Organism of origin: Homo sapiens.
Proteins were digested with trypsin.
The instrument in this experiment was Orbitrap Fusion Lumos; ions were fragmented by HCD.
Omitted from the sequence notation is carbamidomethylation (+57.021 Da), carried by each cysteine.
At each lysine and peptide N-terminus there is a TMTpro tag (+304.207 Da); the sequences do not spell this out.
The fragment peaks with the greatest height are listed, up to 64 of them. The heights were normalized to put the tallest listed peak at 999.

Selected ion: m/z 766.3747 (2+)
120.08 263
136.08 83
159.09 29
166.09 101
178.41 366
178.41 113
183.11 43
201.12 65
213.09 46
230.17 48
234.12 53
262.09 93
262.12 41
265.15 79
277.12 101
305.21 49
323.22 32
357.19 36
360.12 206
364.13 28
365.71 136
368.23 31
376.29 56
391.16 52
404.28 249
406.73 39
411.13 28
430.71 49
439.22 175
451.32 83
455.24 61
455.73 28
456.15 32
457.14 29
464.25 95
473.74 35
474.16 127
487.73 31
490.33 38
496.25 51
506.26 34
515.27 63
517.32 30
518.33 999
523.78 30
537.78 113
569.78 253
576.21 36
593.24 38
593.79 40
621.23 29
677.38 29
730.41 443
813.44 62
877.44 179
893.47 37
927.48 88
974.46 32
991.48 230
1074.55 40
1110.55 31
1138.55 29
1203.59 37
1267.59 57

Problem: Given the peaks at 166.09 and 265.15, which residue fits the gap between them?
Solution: The separation is 99.06, consistent with valine (V) at residue mass 99.07.

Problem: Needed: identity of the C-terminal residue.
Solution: F (phenylalanine).

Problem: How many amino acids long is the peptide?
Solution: Number of residues: 10.

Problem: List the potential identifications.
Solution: VNPDM(+15.99)NFEVF
P(correct): 99%

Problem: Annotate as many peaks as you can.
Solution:
immonium F	120.08
y1	166.09
int. PD	213.09
int. NF-CO	234.12
int. M(+15.99)N	262.09
int. NF	262.12
y2	265.15
int. FE	277.12
intact tag	305.21
int. PDM(+15.99)	360.12
a1	376.29
int. NFE	391.16
b1	404.28
int. NPDM(+15.99)	474.16
a2	490.33
b2	518.33
int. PDM(+15.99)NF	621.23
b4	730.41
b5-CH4SO	813.44
b5	877.44
b6-CH4SO	927.48
b6-NH3	974.46
b6	991.48
b7-CH4SO	1074.55
a7	1110.55
b7	1138.55
b8-CH4SO	1203.59
b8	1267.59

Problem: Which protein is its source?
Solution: Ras-related GTP-binding protein C (RRAGC, Q9HB90), residues 167 to 176.

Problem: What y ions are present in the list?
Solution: y1 and y2.